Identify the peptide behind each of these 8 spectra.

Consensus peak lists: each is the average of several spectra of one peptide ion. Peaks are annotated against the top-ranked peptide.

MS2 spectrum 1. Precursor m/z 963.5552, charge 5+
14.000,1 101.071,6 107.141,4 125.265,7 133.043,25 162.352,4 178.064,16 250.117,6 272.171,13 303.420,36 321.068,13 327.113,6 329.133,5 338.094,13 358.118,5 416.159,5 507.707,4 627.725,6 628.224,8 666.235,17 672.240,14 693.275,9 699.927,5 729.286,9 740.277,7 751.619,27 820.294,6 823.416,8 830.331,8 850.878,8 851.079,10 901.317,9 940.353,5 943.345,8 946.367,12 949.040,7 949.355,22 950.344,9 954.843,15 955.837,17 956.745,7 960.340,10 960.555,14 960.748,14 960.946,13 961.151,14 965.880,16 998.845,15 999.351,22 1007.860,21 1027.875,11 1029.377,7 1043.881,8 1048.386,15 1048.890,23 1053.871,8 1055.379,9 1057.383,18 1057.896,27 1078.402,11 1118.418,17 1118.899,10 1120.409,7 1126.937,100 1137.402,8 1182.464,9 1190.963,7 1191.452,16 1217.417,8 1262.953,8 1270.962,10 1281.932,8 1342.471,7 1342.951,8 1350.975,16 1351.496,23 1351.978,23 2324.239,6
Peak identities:
272.171	y2 +PR
729.286	y5 +C(+57.02)C(+57.02)H
830.331	y6 +T
1027.875	y15^2+
1078.402	y16^2+ +T
1126.937	y17^2+ +P
751.619	y17^3+
1190.963	y18^2+ +Q
1270.962	y19^2+ +C(+57.02)
1350.975	y20^2+ +C(+57.02)
627.725	b10^2+
1351.496	b11 +P
740.277	b12^2+ +Q
820.294	b13^2+ +C(+57.02)
1007.860	b16^2+ +C(+57.02)QS
1057.383	b17^2+ +V
1137.402	b18^2+ +C(+57.02)
1217.417	b19^2+ +C(+57.02)
1118.418	y17-NH3^2+
1342.471	y20-NH3^2+
327.113	b3-H2O
955.837	b15-NH3^2+
998.845	b16-H2O^2+
999.351	b16-NH3^2+
1048.386	b17-H2O^2+
1048.890	b17-NH3^2+
321.068	int C(+57.02)C(+57.02)
101.071	Imm-Q
133.043	Imm-C(cam)
628.224	b10^2+ M+1
1057.896	b17^2+ M+1
1191.452	y18^2+ M+1
1342.951	y20-NH3^2+ M+1
Top hit: PSC(+57.02)C(+57.02)VSSC(+57.02)C(+57.02)RPQC(+57.02)C(+57.02)QSVC(+57.02)C(+57.02)QPTC(+57.02)C(+57.02)RPTC(+57.02)C(+57.02)ETTC(+57.02)C(+57.02)HPR, probable, 90%
Order taken from the database: P1-R10, C14-S16, C23-T31, C33-H35, P36-R37

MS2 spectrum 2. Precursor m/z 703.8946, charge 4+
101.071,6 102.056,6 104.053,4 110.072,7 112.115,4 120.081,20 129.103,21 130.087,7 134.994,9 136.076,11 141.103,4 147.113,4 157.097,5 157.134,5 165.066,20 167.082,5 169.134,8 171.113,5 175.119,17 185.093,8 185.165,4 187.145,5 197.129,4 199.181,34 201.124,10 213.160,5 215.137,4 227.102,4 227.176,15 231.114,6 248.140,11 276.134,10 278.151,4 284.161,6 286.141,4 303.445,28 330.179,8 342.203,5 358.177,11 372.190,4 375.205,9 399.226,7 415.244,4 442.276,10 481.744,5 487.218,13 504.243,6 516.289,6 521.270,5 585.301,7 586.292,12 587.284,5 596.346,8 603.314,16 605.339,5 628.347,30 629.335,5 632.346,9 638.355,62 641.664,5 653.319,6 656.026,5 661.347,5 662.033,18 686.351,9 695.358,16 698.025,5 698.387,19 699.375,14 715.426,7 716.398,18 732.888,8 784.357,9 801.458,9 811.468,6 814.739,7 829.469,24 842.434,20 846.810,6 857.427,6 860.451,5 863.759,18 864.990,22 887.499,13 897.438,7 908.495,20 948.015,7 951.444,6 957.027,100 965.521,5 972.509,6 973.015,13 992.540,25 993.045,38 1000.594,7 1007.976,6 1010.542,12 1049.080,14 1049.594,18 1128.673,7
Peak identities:
175.119	y1 +R
516.289	y4 +QNV
715.426	y6 +AK
887.499	y8 +TA
1000.594	y9 +I
1128.673	y10 +K
864.990	y16^2+
908.495	y17^2+ +S
957.027	y18^2+ +P
638.355	y18^3+
992.540	y19^2+ +A
662.033	y19^3+
1049.080	y20^2+ +I
276.134	b2 +QF
375.205	b3 +V
504.243	b4 +E
603.314	b5 +V
716.398	b6 +I
829.469	b7 +I
1049.594	b20^2+
948.015	y18-H2O^2+
358.177	b3-NH3
487.218	b4-NH3
585.301	b5-H2O
586.292	b5-NH3
698.387	b6-H2O
811.468	b7-H2O
101.071	a1
248.140	a2
699.375	prec-H2O^4+
157.097	int PS-CO
167.082	int PS-H2O
185.093	int PS
185.165	int VI-CO
187.145	int IT-CO
197.129	int IT-H2O
199.181	int II-CO
213.160	int VI
215.137	int IT
227.176	int II
342.203	int EVI
102.056	Imm-E
120.081	Imm-F
993.045	y19^2+ M+1
Top hit: QFVEVIIAPSASEEALKITAAKQNVR, secure, 99%
Order taken from the database: Q1-F2, A11-L16, T19-A20, A21-K22, Q23-V25

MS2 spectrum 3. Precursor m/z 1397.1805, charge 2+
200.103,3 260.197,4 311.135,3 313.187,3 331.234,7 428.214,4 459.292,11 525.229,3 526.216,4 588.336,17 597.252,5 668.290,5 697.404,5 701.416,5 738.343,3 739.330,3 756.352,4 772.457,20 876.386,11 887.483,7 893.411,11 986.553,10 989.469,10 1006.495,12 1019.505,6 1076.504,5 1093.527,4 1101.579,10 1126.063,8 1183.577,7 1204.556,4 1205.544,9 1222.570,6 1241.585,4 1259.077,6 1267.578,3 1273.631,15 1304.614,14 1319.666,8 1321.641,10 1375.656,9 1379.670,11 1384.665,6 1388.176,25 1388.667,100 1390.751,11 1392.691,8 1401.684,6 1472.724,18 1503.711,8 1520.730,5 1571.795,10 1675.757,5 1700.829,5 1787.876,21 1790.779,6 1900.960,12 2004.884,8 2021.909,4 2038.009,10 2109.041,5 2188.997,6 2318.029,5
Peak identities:
260.197	y2 +IK
331.234	y3 +A
459.292	y4 +Q
588.336	y5 +E
701.416	y6 +I
772.457	y7 +A
887.483	y8 +D
986.553	y9 +V
1101.579	y10 +D
1273.631	y12 +GD
1401.684	y13 +Q
1472.724	y14 +A
1571.795	y15 +V
1700.829	y16 +E
1787.876	y17 +S
1900.960	y18 +L
2038.009	y19 +H
1019.505	y19^2+
2109.041	y20 +A
1126.063	y22^2+ +AA
1183.577	y23^2+ +D
200.103	b2 +QA
313.187	b3 +I
428.214	b4 +D
756.352	b8
893.411	b9 +H
1006.495	b10 +L
1093.527	b11 +S
1222.570	b12 +E
1321.641	b13 +V
1520.730	b15 +AQ
2021.909	b20
1267.578	b25^2+
1384.665	y13-NH3
525.229	b5-H2O
526.216	b5-NH3
597.252	b6-NH3
668.290	b7-NH3
738.343	b8-H2O
739.330	b8-NH3
876.386	b9-NH3
989.469	b10-NH3
1076.504	b11-NH3
1204.556	b12-H2O
1205.544	b12-NH3
1304.614	b13-NH3
1375.656	b14-NH3
1503.711	b15-NH3
1675.757	b17-NH3
1790.779	b18-NH3
2004.884	b20-NH3
2188.997	b22-NH3
2318.029	b23-NH3
1259.077	b25-NH3^2+
1388.176	prec-H2O^2+
1388.667	prec-NH3^2+
Top hit: QAIDDAAAHLSEVAQGDDVDAIEQAIK, secure, 99%
Order taken from the database: Q1-A2, G16-D17, I26-K27

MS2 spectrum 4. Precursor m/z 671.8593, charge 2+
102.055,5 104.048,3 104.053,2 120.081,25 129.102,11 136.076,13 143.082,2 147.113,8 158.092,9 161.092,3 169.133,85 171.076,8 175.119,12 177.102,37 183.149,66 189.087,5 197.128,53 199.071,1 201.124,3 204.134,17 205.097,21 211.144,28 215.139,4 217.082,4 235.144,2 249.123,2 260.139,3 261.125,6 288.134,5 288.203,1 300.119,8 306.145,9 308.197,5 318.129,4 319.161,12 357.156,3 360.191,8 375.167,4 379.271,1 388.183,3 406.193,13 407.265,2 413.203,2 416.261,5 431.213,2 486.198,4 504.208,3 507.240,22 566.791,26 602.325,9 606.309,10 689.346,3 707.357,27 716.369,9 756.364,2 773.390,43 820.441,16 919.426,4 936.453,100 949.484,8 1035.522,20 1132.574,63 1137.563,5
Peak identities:
175.119	y1 +R
288.203	y2 +I
416.261	y3 +Q
716.369	y6 +N(+0.98)GQ
773.390	y7 +G
936.453	y8 +Y
1035.522	y9 +V
1132.574	y10 +P
566.791	y10^2+
211.144	b2 +PL
308.197	b3 +P
407.265	b4 +V
158.092	y1-NH3
756.364	y7-NH3
919.426	y8-NH3
183.149	a2
379.271	a4
169.133	int PV-CO
197.128	int PV
360.191	int PVY
136.076	Imm-Y
Top hit: PLPVYGN(+0.98)GQQIR, secure, 99%
Order taken from the database: P1-L2, N7-Q9

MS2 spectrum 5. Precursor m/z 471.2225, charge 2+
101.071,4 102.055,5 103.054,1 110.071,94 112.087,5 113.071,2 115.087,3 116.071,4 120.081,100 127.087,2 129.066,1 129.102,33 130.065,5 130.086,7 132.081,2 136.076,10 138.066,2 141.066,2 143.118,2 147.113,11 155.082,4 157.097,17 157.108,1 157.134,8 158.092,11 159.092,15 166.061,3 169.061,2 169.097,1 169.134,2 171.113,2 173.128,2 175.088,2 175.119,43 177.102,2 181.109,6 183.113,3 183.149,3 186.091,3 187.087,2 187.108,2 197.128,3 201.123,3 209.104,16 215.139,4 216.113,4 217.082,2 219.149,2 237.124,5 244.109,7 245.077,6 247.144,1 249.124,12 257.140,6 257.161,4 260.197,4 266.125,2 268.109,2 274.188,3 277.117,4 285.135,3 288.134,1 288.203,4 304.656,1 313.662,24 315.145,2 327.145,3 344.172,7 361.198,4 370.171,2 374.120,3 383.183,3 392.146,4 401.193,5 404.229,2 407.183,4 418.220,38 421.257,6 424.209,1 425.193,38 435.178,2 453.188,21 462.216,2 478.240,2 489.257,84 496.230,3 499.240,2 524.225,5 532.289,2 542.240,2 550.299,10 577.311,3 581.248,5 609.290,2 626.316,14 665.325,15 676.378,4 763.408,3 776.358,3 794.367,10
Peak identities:
175.119	y1 +R
361.198	y2 +W
418.220	y3 +G
489.257	y4 +A
626.316	y5 +H
313.662	y5^2+
169.061	b2 +Q(-17.03)G
453.188	b4 +FH
524.225	b5 +A
581.248	b6 +G
157.108	y1-H2O
158.092	y1-NH3
344.172	y2-NH3
401.193	y3-NH3
609.290	y5-NH3
435.178	b4-H2O
141.066	a2
288.134	a3
425.193	a4
496.230	a5
462.216	prec-H2O^2+
101.071	int AG-CO
129.066	int AG
181.109	int HA-CO
209.104	int HA
216.113	int GW-CO
244.109	int GW
257.140	int FH-CO
266.125	int HAG
285.135	int FH
315.145	int AGW
110.071	Imm-H
112.087	Imm-R-NH3
120.081	Imm-F
159.092	Imm-W
Top hit: Q(-17.03)GFHAGWR, secure, 99%
Order taken from the database: Q1-G2

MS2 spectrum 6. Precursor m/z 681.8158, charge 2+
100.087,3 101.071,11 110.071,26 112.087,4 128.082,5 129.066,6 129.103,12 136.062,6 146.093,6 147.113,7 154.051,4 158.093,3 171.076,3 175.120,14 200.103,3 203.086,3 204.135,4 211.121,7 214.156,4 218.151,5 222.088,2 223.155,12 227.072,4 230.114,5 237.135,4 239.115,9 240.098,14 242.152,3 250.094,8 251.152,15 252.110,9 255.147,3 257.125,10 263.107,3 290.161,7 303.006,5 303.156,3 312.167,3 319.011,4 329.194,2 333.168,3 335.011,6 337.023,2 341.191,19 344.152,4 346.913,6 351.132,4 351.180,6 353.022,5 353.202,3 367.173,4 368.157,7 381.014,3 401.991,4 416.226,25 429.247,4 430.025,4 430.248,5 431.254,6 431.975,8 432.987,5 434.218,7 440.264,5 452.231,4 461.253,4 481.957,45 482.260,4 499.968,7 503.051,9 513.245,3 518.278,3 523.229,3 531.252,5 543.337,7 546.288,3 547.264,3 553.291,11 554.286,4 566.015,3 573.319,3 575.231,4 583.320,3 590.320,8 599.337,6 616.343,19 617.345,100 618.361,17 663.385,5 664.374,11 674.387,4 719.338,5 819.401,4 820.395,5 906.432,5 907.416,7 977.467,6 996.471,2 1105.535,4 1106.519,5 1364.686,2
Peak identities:
175.120	y1 +R
329.194	y3 +GP
416.226	y4 +S
531.252	y5 +N(+0.98)
719.338	y7 +TS
820.395	y8 +T
907.416	y9 +S
1106.519	y11 +QA
257.125	b2 +QQ
158.093	y1-NH3
255.147	y2-NH3
312.167	y3-NH3
513.245	y5-H2O
239.115	b2-H2O
240.098	b2-NH3
367.173	b3-H2O
368.157	b3-NH3
101.071	a1
112.087	Imm-R-NH3
Top hit: QQQASTTSN(+0.98)SGPR, secure, 99%
Order taken from the database: Q3-A4, T7-S8, G11-P12

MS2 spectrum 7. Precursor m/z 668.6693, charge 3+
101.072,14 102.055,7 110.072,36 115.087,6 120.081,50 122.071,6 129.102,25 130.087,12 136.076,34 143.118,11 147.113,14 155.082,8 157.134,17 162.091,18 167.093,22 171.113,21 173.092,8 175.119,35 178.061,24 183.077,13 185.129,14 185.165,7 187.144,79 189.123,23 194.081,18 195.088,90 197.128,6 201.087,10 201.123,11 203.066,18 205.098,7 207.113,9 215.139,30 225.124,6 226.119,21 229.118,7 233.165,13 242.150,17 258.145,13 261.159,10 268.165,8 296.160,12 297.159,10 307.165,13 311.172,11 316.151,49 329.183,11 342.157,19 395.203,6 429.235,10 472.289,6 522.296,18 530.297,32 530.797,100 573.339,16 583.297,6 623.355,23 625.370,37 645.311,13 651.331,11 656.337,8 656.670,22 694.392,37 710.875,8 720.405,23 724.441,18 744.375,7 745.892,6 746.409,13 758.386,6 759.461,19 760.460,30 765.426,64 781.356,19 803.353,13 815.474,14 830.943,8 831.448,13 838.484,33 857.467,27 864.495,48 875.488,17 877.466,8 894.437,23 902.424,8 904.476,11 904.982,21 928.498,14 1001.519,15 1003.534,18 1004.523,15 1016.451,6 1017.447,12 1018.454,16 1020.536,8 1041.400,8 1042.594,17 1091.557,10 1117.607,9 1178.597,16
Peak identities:
175.119	y1 +R
522.296	y4 +FSL
623.355	y5 +T
694.392	y6 +A
765.426	y7 +A
864.495	y8 +V
1117.607	y11-H2O
101.072	a1
110.072	Imm-H
120.081	Imm-F
Top hit: QHTWSAGTN(+0.98)GVVAATFSLR, probable, 90%
Order taken from the database: Q1-V11, F16-L18

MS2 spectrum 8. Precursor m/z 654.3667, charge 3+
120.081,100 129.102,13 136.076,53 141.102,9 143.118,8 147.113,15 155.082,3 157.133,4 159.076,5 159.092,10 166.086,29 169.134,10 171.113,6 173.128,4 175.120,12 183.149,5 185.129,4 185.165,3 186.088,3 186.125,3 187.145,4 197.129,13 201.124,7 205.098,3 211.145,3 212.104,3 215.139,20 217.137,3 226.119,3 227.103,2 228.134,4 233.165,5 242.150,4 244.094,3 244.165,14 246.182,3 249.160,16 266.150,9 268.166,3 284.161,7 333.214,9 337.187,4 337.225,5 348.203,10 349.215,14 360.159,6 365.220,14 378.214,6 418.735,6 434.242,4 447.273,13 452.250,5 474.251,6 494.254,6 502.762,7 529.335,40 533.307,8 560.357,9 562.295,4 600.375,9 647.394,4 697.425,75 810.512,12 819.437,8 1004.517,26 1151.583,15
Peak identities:
147.113	y1 +K
246.182	y2 +V
333.214	y3 +S
529.335	y5 +PV
600.375	y6 +A
697.425	y7 +P
349.215	y7^2+
810.512	y8 +L
211.145	b2 +PL
348.203	b3 +H
447.273	b4 +V
560.357	b5 +I
647.394	b6 +S
819.437	b8 +GD
474.251	b9^2+ +Q
1004.517	b10 +G
502.762	b10^2+
1151.583	b11 +F
129.102	y1-H2O
494.254	b10-NH3^2+
183.149	a2
169.134	int PV-CO
173.128	int IS-CO
186.088	int QG
197.129	int PV
201.124	int IS
205.098	int GF
244.094	int DQ
266.150	int PAP
268.166	int APV
284.161	int PVS
365.220	int PAPV
452.250	int PAPVS
120.081	Imm-F
Top hit: PLHVISGDQGFLPAPVSVK, secure, 99%
Order taken from the database: P1-L2, G7-D8, P15-V16

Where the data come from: The specimen is from Escherichia coli. Fragmentation mode: HCD.